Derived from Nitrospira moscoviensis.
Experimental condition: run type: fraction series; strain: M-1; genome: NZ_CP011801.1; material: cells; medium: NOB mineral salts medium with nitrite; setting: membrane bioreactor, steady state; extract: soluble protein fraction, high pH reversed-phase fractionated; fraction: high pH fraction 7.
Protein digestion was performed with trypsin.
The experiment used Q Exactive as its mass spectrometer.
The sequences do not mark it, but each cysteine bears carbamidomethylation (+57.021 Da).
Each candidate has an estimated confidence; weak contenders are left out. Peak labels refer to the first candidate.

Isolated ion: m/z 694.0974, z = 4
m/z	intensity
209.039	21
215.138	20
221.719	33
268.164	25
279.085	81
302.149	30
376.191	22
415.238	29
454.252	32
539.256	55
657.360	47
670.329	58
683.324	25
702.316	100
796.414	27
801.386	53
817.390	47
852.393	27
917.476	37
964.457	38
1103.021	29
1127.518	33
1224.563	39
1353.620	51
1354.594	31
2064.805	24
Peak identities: 454.252 -> y4, 670.329 -> y6, 817.390 -> y7, 964.457 -> y8, 1103.021 -> y18++, 1127.518 -> y9, 1353.620 -> y11
Rank 1: LGLATLDVCLLHNPEYFFSEAAHR
How sure: fairly confident
Other possibilities: none close
Measured neutral mass: 2772.360 Da
Order taken from the database: L1-L6, D7-N13, P14-E15, S19-E20, A21-R24